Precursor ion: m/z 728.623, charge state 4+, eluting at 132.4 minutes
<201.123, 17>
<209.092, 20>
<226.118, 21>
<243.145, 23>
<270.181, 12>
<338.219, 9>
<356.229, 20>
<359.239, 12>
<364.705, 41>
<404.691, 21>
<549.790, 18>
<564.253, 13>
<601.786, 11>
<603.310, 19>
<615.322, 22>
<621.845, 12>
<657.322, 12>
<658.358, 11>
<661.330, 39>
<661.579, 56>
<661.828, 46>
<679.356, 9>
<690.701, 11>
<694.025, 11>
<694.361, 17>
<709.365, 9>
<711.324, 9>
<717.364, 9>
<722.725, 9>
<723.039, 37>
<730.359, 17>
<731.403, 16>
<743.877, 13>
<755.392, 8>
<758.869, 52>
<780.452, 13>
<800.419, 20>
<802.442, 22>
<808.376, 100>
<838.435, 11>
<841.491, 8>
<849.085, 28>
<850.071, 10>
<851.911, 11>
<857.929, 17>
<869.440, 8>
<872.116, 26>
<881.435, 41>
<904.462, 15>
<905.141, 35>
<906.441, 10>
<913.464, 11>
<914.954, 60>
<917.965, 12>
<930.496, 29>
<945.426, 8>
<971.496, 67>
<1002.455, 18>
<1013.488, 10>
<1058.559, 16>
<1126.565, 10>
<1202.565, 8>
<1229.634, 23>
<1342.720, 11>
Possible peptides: {"VGLPPLEKFNNWGGSLSLGHPFGATGCR": "90%"}
Modifications: none | Formula: C132H199N37O36S | Backbone bonds with an ion: 12 of 27 | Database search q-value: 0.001 | From protein: Trifunctional enzyme subunit beta, mitochondrial (HADHB, P55084) | Position in protein: 409-436 | Observed mass: 2910.463 Da | Stretches of unproven order: V1-L3, P5-N11, S15-L16, S17-L18, G23-R28
Fragment matches: 270.181 (b3) | 404.691 (y8 2+) | 564.253 (y6) | 601.786 (y12 2+) | 661.330 (y25 4+) | 661.579 (y25 4+ 13C) | 661.828 (y25 4+ 13C2) | 711.324 (y7) | 730.359 (y15 2+) | 755.392 (b14 2+) | 758.869 (y16 2+) | 808.376 (y8) | 849.085 (y24 3+) | 851.911 (y17 2+) | 881.435 (y25 3+) | 945.426 (y9) | 1002.455 (y10) | 1202.565 (y12) | 1229.634 (b24-H2O 2+)

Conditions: The study covers Homo sapiens and Mus musculus. The peptides result from digestion with trypsin. Instrument used: Q Exactive.